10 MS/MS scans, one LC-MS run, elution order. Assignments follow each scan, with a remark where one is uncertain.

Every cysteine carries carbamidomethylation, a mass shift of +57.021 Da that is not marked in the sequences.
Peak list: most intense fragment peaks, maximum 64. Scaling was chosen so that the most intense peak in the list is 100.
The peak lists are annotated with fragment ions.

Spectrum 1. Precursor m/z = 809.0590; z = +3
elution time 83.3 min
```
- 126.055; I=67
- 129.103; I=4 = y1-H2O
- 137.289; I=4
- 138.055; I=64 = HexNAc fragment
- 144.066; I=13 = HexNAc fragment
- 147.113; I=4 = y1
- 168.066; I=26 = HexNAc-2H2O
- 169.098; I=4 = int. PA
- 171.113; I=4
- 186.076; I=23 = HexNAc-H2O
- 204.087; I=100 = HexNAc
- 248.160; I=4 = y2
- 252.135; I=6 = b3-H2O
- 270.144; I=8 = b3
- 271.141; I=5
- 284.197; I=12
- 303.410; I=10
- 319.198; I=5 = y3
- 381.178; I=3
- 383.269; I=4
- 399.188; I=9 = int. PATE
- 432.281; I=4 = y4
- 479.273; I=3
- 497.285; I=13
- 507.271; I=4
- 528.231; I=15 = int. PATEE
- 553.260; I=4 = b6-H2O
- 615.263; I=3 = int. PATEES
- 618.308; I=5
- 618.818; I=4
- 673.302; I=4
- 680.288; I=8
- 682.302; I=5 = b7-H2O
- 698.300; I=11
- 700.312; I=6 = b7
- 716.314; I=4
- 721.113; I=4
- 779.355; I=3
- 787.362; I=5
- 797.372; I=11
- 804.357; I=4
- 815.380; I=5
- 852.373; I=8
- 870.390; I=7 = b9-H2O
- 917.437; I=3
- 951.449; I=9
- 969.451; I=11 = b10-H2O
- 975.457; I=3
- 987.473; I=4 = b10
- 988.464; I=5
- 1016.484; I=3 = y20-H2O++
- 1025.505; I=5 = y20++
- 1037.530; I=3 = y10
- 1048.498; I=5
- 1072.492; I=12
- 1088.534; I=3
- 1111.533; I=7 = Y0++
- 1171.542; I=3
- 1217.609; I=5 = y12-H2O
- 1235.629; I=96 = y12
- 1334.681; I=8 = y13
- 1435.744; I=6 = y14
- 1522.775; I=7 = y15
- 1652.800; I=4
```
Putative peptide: ATPATEESTVPTTQSSAMLATK plus O-linked sugar of composition HexNAc1 (+203.079 Da), site not determined
Est. probability: 90%

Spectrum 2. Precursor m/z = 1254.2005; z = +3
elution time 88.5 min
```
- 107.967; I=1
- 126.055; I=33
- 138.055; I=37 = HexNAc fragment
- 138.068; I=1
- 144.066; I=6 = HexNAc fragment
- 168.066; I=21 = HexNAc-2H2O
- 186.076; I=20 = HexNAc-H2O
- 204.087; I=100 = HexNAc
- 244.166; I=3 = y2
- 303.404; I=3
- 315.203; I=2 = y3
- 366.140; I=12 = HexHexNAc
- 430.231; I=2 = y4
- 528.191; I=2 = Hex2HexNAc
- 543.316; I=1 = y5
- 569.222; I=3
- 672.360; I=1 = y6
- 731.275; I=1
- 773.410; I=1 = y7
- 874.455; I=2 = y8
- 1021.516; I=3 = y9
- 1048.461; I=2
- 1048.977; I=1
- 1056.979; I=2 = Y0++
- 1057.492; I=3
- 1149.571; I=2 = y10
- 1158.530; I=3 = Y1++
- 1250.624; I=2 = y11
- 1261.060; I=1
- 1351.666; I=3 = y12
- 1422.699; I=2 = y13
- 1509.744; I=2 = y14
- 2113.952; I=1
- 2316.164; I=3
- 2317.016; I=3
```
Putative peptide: GTNESDSATTQFTTEIDAPK with an N-glycan of about 1648 Da, composition not settled
Est. probability: 90%

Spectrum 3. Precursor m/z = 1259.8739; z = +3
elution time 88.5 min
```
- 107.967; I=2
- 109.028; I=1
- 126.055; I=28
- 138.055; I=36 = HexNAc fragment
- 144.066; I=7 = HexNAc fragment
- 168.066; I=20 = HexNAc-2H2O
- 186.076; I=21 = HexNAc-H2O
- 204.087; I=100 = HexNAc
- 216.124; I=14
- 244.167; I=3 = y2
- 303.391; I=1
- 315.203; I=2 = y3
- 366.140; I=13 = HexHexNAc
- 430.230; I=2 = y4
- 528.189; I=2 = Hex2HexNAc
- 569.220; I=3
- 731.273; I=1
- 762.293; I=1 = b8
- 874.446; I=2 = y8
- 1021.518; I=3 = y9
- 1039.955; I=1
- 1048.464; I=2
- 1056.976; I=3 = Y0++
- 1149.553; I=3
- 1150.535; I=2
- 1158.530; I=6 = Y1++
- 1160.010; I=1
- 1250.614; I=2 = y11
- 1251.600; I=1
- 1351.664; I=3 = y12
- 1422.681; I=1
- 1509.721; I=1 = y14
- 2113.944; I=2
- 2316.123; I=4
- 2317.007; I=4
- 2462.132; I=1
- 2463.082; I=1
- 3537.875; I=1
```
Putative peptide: GTNESDSATTQFTTEIDAPK with an N-glycan of about 1664 Da, composition not settled, taking the precursor as the M+1 isotope peak
Est. probability: 90%

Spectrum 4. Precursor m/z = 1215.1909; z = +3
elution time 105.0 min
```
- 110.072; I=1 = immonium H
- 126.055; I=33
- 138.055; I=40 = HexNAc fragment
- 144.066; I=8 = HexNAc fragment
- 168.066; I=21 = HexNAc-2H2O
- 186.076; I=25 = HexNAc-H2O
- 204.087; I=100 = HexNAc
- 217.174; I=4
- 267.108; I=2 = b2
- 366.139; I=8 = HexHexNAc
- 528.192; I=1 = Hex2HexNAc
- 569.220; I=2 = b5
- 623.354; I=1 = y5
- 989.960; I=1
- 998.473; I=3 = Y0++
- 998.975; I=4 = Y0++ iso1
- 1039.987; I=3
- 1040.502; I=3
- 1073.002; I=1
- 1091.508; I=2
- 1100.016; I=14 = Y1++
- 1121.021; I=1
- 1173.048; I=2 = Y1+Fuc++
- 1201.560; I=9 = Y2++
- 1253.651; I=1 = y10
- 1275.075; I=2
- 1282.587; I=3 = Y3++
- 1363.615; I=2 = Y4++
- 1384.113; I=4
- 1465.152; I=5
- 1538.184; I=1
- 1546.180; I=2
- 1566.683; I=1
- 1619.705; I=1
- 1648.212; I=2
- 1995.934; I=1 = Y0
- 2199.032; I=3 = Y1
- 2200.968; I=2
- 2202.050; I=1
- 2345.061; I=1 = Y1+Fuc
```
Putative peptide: HEN(+1647.61)TSSSPIQYEFSLTR
Est. probability: 90%
Modifications: an N-glycan of composition HexNAc5Hex3Fuc1 on N3
Molecular formula: C150H235N29O75
From protein: Thy-1 membrane glycoprotein (THY1, P04216)
Residues the ladder does not order: H1-E2, N3-S5, P8-E12, F13-R17

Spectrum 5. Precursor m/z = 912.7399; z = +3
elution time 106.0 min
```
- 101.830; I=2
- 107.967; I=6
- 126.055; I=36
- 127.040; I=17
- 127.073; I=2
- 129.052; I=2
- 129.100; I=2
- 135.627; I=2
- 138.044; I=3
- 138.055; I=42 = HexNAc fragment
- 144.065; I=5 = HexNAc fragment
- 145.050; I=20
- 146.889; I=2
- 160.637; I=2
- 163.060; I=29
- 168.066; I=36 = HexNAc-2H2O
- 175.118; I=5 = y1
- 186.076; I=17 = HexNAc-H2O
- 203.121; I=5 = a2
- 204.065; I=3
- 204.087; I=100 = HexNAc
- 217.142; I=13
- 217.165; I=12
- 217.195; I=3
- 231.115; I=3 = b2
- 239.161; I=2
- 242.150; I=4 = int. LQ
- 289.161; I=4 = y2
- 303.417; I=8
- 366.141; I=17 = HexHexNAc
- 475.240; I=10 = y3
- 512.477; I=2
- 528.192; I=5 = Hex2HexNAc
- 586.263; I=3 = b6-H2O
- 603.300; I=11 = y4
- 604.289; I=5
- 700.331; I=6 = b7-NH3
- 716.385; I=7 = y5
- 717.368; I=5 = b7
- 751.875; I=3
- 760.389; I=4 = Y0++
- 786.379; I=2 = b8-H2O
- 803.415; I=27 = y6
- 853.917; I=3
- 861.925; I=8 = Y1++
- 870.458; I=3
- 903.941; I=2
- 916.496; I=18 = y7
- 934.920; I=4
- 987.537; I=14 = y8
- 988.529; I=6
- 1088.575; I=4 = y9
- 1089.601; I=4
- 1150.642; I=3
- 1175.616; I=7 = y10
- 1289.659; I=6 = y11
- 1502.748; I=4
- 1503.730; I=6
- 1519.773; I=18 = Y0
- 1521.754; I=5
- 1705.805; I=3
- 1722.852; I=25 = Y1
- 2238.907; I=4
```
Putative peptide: VMN(+1216.42)STAISLQWNR
Est. probability: 90%
Modifications: an N-glycan of composition HexNAc2Hex5 on N3
Molecular formula: C111H182N22O55S
From protein: Neurofascin (NFASC, O94856)
Residues the ladder does not order: V1-M2

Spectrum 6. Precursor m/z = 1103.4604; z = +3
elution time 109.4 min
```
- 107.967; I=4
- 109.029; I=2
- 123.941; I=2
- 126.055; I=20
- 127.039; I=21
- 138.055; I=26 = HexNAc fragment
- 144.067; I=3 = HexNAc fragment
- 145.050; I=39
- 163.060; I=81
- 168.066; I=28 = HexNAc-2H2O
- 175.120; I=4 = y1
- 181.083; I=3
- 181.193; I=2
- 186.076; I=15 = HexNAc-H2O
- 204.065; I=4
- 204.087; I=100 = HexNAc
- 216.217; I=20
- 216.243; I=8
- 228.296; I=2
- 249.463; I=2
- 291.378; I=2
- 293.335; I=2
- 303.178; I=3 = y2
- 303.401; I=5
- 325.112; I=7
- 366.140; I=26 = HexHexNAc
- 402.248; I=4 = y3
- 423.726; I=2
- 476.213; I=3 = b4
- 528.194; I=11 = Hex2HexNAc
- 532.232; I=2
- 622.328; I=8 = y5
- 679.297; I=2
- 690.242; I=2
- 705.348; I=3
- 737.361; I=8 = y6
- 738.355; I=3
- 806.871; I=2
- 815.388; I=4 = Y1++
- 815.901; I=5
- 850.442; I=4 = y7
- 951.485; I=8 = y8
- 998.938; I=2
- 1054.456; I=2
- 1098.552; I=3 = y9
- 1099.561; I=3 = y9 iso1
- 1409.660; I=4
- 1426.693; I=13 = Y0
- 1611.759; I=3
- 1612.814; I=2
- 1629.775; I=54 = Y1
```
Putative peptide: DVNFTLDGYVQR plus an N-glycan near 1882 Da; its composition is open
Est. probability: 90%

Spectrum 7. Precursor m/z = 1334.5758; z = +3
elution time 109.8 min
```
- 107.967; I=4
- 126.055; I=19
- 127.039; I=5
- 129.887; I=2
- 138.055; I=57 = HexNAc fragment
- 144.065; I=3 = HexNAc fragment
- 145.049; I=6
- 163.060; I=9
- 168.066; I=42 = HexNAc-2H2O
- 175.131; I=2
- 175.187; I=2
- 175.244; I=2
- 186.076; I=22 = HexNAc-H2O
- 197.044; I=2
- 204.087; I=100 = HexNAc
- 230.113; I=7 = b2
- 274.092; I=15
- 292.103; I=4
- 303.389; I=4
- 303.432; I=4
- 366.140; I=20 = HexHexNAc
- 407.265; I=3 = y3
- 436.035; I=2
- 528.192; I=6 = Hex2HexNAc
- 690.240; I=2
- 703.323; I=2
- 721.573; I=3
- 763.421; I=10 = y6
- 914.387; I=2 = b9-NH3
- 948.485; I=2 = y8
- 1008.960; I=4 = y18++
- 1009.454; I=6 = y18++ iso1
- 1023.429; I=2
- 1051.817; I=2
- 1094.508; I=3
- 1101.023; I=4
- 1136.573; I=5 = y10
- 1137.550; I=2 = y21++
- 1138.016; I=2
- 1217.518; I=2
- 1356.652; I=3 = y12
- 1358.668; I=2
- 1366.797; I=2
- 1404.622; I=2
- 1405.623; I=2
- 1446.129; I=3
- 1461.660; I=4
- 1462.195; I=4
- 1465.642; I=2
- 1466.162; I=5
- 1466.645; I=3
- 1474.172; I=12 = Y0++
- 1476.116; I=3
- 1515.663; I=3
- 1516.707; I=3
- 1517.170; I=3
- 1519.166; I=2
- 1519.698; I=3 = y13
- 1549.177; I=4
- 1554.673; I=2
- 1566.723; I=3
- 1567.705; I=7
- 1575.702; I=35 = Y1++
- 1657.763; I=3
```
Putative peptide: TQLGNCSGIGDSTHYGYSTGQPCVFIK with an N-glycan of about 1054 Da, composition not settled
Est. probability: 90%

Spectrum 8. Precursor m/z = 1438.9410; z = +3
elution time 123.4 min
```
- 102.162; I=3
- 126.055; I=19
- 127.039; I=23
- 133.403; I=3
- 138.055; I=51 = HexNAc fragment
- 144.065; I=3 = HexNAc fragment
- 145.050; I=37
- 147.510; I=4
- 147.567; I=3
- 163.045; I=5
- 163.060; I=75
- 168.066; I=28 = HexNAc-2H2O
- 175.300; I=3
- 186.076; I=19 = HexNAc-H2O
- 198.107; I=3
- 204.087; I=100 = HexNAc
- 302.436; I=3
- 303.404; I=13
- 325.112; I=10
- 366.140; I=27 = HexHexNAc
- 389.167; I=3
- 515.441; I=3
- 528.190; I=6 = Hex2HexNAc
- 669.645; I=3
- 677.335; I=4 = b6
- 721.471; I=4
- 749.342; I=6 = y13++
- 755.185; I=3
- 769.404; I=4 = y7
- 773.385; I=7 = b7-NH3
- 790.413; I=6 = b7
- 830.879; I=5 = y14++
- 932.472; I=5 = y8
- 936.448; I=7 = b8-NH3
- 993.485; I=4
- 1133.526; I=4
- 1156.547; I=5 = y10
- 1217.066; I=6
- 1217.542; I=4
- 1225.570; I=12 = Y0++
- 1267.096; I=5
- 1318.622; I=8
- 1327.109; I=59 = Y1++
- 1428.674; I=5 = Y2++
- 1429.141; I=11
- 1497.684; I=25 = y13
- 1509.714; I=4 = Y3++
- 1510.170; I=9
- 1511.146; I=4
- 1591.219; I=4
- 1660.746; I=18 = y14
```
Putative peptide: AN(+1864.63)YSLQIYPDESHYFTSSSLK
Est. probability: 90%
Modifications: an N-glycan of composition HexNAc2Hex9 on N2
Molecular formula: C181H276N28O92
From protein: A-type potassium channel modulatory protein DPP6 (DPP6, P42658)
Residues the ladder does not order: A1-Q6, P9-E11, S12-H13, F15-K21

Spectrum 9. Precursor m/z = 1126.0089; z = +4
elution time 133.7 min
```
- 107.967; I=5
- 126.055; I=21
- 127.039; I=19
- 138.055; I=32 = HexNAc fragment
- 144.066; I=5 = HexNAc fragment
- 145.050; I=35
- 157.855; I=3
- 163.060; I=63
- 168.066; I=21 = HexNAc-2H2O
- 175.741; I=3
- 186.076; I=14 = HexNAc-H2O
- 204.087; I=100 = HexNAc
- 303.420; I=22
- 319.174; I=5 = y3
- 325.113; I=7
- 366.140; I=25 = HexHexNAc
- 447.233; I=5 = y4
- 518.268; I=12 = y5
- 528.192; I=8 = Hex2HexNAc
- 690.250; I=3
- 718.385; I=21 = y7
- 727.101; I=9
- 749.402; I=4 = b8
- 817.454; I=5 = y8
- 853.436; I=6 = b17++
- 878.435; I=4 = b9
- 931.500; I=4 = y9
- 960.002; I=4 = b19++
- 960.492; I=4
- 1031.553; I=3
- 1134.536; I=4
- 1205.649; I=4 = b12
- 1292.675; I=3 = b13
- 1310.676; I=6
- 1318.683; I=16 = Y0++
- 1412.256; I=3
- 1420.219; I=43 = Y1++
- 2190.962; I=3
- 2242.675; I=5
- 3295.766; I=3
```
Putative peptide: LGDGLGHVELTLSEGQVN(+1864.63)VSIAQSGR
Est. probability: 90%
Modifications: an N-glycan of composition HexNAc2Hex9 on N18
Molecular formula: C181H302N36O95
From protein: Contactin-associated protein 1 (CNTNAP1, P78357)
Residues the ladder does not order: L1-V8, L10-L12, E14-V17, S20-I21, S24-R26

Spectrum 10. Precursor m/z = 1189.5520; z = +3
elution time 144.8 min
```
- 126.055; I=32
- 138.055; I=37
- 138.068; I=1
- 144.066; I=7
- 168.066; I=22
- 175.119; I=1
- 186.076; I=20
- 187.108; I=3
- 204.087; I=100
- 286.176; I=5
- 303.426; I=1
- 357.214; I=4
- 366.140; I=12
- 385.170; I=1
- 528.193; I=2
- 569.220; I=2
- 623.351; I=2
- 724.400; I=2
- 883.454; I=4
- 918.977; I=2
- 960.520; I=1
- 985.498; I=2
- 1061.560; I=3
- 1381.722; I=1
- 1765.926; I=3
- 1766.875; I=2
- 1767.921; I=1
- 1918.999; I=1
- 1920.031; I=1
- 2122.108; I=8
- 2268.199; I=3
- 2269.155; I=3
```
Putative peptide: unidentified

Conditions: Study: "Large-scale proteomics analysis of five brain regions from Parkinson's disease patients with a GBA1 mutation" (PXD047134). Sample organism: Homo sapiens. Experimental condition: material: brain tissue; clinical group: idiopathic Parkinson's disease. The peptides result from digestion with trypsin. MS2 spectra: HCD, acquired on Q Exactive HF.